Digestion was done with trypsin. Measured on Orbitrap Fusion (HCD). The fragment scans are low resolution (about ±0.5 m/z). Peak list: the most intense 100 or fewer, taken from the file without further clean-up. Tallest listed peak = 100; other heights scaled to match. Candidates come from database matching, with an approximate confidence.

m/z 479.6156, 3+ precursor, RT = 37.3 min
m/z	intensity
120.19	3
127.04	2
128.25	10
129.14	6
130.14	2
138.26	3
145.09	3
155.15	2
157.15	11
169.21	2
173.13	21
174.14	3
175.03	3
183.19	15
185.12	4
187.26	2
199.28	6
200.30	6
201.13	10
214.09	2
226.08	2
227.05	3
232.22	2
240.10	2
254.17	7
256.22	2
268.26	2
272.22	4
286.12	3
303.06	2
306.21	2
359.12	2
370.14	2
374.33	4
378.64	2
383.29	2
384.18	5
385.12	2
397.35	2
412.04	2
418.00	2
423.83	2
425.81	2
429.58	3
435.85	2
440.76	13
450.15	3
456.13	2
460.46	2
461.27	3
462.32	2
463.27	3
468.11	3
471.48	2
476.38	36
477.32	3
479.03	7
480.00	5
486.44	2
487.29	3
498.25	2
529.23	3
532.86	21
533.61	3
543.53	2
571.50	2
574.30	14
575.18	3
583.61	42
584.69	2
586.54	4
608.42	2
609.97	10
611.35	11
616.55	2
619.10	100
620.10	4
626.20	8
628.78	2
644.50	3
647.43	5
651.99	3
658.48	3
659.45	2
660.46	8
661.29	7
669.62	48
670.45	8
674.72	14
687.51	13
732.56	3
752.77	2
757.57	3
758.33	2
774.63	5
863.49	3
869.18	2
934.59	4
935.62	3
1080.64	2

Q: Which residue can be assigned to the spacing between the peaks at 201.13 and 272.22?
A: The spacing comes out at 71.09. That corresponds to alanine (A), residue mass 71.04.

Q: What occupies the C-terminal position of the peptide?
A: Arginine, R.

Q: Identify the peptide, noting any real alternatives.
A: VTATLALRPNPAGR (confidence 99%)

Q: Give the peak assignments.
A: 157.15 y1-H2O, 173.13 a2, 183.19 b2-H2O, 201.13 b2, 254.17 b3-H2O, 272.22 b3, 303.06 y3, 440.76 y8++, 476.38 y9++, 532.86 y10++, 574.30 y11-H2O++, 583.61 y11++, 609.97 y12-H2O++, 611.35 y6, 619.10 y12++, 669.62 y13++

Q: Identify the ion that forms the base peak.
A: Peak m/z 619.10 -> y12++: the last 12 residues (ATLALRPNPAGR), charge 2+.

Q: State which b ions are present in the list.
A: b2 and b3.

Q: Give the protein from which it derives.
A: Aminopeptidase N (pepN, A0AAX3WIH5), residues 37 to 50 (not unique: other genes encoding it, 1).